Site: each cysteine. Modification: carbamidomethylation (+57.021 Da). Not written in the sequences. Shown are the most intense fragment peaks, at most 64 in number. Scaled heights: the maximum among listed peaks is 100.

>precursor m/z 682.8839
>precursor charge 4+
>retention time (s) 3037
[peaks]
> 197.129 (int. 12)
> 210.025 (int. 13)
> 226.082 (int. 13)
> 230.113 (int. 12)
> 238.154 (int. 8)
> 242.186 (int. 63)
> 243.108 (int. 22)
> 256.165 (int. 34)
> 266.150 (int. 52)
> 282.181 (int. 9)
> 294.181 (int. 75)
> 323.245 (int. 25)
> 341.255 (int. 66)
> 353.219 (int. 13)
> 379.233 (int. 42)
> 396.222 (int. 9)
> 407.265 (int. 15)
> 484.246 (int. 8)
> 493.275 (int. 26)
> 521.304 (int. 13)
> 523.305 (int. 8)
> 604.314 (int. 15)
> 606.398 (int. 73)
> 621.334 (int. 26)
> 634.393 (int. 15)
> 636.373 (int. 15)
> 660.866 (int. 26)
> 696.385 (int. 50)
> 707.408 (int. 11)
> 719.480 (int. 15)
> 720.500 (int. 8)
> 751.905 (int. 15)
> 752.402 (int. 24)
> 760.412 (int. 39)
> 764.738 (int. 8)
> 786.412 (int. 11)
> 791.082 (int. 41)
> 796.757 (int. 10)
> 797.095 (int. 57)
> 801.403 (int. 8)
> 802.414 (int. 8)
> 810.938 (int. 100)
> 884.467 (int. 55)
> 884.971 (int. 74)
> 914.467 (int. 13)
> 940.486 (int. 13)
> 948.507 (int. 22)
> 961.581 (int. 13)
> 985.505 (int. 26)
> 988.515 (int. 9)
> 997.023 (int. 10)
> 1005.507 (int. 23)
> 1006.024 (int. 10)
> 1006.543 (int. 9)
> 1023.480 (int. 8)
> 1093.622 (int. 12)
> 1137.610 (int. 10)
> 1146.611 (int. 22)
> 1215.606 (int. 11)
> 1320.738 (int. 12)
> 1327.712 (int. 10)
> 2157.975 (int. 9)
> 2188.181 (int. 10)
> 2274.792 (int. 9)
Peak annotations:
* 810.94 = y14++
* 294.18 = y2+
* 884.97 = y15++ iso1
* 606.40 = b6+
* 341.26 = b3+
* 242.19 = b2+
* 884.47 = y15++
* 266.15 = PPA internal
* 696.39 = y12++
* 379.23 = PPAI internal
* 760.41 = y13++
* 621.33 = PPAINQ internal
* 493.28 = PPAIN internal
* 660.87 = y11++
* 323.25 = b3-H2O+
* 752.40 = y13-NH3++ iso1
* 243.11 = NQ internal
* 948.51 = y16++
* 719.48 = b7+
* 751.91 = y13-NH3++
* 407.27 = y3+
* 636.37 = y5+
* 961.58 = b9+
* 230.11 = TQ internal
* 197.13 = VP internal
* 707.41 = y6+
* 796.76 = y21+++
* 396.22 = y7-NH3++
* 282.18 = PAI internal
Top candidate: LKVPPAINQFTQALDRQTATQLFK
Reliability: firm
Chemical formula: C124H202N34O35 | Intensity explained: 66% | Bonds covered: 14 of 23 | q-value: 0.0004 | Residues the ladder does not order: L1-K2, P4-A6, L14-T18, T20-Q21, F23-K24

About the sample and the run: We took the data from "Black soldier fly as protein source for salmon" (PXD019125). The origin of the sample is Salmo salar. The study tested how diets with graded levels of black soldier fly larvae meal or paste, replacing part of the protein of a fishmeal and plant protein control diet, affect gut health, immune response and the skin mucus proteome of pre-smolt Atlantic salmon. Seven diets (two controls, three larvae meal levels, two larvae paste levels) were fed to triplicate tanks for seven weeks, and skin mucus from three fish per diet was analysed by label-free proteomics. Protease used: trypsin. MS instrument: Q Exactive | fragmentation: HCD.